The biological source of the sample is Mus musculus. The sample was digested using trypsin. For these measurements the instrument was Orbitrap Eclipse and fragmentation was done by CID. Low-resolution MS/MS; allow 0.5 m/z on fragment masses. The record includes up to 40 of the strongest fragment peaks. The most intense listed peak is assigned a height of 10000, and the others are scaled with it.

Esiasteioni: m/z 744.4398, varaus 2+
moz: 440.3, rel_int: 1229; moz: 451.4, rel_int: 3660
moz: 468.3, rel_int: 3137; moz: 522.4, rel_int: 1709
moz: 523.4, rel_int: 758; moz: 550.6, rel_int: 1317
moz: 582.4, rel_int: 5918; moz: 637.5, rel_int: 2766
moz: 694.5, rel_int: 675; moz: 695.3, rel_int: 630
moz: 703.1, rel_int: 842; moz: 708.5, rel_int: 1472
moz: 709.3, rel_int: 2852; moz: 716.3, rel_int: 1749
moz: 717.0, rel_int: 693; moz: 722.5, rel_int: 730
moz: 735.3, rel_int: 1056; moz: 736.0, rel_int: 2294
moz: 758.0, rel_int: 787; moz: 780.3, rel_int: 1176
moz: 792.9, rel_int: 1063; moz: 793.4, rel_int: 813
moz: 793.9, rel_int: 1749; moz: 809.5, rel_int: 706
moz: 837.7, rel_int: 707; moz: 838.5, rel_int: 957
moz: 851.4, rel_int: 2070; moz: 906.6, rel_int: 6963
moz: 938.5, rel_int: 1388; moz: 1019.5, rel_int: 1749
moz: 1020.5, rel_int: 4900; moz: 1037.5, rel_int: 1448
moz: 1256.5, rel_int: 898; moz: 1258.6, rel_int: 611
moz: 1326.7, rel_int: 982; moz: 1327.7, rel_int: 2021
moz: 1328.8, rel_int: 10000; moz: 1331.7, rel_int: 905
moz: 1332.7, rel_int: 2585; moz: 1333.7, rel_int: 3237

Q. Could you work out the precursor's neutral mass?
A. The expression (m/z − 1.00728) × 2 evaluates to 1486.865 Da.

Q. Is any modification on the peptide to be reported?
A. Yes, the peptide carries a TMTpro tag on the N-terminus and a TMTpro tag on K8.

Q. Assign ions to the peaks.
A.
y1 +K[TMTpro]: 451.4
y2 +V: 550.6
y3 +S: 637.5
y4 +A: 708.5
y5 +T: 809.5
y6 +P: 906.6
y7 +N: 1020.5
b1 +[TMTpro]-Y: 468.3
b2 +N: 582.4
b4 +PT: 780.3
b5 +A: 851.4
b6 +S: 938.5
b7 +V: 1037.5
b7-H2O: 1019.5
a1: 440.3
parent-H2O 2+: 735.3

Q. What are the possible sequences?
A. [TMTpro]-YNPTASVK[TMTpro], firm

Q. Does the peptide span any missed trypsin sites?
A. No missed sites.

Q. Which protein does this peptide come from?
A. Hexokinase-1 (Hk1, P17710), residues 111 to 118.